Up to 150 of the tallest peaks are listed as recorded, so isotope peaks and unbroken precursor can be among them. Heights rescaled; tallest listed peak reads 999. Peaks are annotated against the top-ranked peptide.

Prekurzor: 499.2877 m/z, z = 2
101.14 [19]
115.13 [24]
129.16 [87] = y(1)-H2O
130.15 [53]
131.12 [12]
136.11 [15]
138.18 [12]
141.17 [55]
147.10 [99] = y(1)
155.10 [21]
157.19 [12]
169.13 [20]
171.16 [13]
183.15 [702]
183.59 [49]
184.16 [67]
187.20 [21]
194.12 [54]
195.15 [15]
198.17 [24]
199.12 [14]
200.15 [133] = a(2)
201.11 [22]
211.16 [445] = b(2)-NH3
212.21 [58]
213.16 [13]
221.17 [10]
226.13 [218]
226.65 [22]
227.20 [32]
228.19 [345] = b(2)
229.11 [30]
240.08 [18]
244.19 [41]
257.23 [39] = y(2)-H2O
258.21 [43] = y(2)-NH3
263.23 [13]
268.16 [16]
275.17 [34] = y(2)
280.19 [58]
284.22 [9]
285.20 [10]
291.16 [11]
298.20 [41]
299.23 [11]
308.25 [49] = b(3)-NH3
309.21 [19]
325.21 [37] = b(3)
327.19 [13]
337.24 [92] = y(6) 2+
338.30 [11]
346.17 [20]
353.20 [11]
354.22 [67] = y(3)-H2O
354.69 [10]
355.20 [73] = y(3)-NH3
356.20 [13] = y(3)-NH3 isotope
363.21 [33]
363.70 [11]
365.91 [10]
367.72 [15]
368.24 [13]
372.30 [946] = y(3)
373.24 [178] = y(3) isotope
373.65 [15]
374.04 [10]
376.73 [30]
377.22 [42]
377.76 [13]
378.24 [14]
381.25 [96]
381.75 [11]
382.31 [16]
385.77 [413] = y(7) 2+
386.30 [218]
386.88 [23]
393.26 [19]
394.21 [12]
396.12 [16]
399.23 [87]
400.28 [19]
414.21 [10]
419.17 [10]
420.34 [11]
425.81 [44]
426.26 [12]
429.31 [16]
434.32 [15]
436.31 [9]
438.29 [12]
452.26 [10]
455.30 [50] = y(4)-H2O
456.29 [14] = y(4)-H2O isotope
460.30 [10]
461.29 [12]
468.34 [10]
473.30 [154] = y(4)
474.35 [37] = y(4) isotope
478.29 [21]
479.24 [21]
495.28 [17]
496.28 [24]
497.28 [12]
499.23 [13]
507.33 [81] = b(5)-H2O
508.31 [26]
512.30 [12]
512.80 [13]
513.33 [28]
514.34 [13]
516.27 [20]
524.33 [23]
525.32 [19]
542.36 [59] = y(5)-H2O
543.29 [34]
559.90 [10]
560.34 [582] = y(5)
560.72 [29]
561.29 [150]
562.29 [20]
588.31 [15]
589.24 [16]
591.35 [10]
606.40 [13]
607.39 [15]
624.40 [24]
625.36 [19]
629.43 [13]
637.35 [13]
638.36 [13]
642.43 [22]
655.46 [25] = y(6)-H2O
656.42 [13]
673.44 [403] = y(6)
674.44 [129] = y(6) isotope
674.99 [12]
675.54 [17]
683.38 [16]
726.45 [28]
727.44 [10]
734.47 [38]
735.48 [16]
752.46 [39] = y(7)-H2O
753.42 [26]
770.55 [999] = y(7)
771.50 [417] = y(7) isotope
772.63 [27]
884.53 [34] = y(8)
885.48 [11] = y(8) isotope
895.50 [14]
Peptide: LNPLSTPQK (0.99)
Formula: C44H76N12O14 | Calculated mass: 996.5604 Da | Mass error: +0.5 ppm

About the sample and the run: The biological material was derived from Chlamydomonas reinhardtii. Sample details: material: cells; genotype: expressing Venus-3xFLAG-tagged chloroplast protein; treatment: anti-FLAG affinity purification; medium: TP medium, air bubbling, 150 umol photons m-2 s-1 light; extract: FLAG pull-down eluate, in-gel tryptic digest. Proteins were proteolysed with trypsin. The mass spectrometer was Orbitrap Fusion Lumos. Expect fragment mass errors of up to 0.5 m/z.